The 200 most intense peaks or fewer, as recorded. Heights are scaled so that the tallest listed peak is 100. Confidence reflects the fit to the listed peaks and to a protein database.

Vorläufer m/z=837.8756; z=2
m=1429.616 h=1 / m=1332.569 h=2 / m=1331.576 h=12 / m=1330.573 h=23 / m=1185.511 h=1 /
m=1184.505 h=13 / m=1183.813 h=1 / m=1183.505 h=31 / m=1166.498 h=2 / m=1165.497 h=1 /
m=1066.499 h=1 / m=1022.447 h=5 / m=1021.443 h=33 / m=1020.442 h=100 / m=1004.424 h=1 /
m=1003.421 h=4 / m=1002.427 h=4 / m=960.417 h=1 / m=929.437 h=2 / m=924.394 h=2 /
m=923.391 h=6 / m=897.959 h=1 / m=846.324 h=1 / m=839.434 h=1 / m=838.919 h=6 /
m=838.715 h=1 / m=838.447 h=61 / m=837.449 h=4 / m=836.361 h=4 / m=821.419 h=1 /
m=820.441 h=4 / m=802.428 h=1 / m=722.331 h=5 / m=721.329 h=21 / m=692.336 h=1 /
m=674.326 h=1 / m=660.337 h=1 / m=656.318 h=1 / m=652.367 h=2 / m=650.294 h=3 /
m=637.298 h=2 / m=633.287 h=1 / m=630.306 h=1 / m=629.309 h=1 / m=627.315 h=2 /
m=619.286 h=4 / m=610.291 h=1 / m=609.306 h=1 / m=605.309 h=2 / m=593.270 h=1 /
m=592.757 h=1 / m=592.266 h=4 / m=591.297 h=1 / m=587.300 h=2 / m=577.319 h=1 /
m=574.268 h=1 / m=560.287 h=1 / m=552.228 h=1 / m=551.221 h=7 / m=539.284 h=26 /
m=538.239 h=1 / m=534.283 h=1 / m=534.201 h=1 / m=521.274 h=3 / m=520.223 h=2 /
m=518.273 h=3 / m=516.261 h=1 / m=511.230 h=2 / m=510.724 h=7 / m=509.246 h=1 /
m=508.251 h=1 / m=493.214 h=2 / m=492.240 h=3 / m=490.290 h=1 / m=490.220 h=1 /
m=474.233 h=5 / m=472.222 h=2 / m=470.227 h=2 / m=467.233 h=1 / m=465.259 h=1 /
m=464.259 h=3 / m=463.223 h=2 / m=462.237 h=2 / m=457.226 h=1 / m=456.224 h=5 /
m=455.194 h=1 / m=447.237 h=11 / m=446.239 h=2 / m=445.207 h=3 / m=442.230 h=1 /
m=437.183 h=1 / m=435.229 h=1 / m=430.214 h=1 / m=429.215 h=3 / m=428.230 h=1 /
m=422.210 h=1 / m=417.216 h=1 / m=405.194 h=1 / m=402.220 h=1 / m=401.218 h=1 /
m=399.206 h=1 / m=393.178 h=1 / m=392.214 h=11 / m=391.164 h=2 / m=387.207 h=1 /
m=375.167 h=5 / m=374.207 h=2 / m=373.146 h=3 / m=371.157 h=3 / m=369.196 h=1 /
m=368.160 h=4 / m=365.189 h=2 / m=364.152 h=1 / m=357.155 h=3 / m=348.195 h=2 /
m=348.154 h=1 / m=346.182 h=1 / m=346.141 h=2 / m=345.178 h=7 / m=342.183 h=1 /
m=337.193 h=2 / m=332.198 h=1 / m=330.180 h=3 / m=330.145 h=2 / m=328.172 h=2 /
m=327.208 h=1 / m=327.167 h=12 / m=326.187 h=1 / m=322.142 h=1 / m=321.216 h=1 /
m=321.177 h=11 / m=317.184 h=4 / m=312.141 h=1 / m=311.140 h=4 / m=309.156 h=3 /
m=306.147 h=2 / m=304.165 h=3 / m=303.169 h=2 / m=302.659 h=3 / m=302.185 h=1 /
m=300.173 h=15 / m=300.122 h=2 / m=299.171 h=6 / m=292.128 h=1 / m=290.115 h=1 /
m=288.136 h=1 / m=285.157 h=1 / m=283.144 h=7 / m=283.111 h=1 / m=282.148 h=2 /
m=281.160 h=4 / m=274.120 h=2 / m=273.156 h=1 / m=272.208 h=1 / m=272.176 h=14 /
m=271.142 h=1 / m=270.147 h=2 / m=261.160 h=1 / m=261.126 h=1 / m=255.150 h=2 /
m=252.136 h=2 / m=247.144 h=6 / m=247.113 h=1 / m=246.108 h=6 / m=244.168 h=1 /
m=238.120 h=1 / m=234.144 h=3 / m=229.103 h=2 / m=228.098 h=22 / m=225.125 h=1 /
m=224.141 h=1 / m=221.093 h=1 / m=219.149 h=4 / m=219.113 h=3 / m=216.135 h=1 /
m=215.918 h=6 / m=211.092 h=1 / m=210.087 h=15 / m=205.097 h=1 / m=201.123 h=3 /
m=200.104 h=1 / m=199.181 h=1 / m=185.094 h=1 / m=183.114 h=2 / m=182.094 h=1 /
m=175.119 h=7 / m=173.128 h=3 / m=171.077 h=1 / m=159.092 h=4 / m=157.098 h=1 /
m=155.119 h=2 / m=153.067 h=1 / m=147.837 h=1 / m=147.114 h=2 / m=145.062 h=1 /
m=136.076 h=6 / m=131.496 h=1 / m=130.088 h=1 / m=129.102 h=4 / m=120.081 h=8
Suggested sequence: GSTVFYPSDAVSC[+57.0215]ER
How sure: 99%
Modifications: carbamidomethylation on C13; Error: +0.7 ppm; Intensity explained: 50%; Bond coverage: 11 of 14; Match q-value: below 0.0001; Residues whose order the peaks leave open: G1-S2, S8-D9, S12-C13
Matched peaks:
- y1, 175.119
- y2, 304.165
- y4, 551.221
- y5, 650.294
- y6, 721.329
- y8, 923.391
- y9, 1020.442
- y9^2, 510.724
- y10, 1183.505
- y11, 1330.573
- b2, 145.062
- b3, 246.108
- b4, 345.178
- b5, 492.240
- y4-NH3, 534.201
- y9-H2O, 1002.427
- y10-H2O, 1165.497
- b3-H2O, 228.098
- b4-H2O, 327.167
- b5-H2O, 474.233
- b6-H2O, 637.298
- a4, 317.184
- internal-PS-CO, 157.098
- internal-TV-CO, 173.128
- internal-TV-H2O, 183.114
- internal-PS, 185.094
- internal-TV, 201.123
- internal-VF-CO, 219.149
- internal-VF, 247.144
- internal-FY-CO, 283.144
- internal-FY, 311.140
- internal-YPS-H2O, 330.145
- internal-YPS, 348.154
- internal-PSDA, 371.157
- internal-PSDAV, 470.227
- Imm-F, 120.081
- Imm-Y, 136.076
- b3-H2O isotope, 229.103
- b3 isotope, 247.113
- internal-FY isotope, 312.141
- b4-H2O isotope, 328.172
- b4 isotope, 346.182
- y9^2 isotope, 511.230
- y4 isotope, 552.228
- y6 isotope, 722.331
- y8 isotope, 924.394
- y9 isotope, 1021.443
- y9 2nd isotope, 1022.447
- y10-H2O isotope, 1166.498
- y10 isotope, 1184.505
- y10 2nd isotope, 1185.511
- y11 isotope, 1331.576
- y11 2nd isotope, 1332.569

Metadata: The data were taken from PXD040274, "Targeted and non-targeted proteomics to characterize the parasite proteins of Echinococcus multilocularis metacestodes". Taxonomy: Echinococcus multilocularis. Sample details: material: metacestode vesicle tissue; method: nanoLC C18, Q Exactive, data-dependent label-free. Cleavage enzyme: trypsin. The experiment used HCD for fragmentation.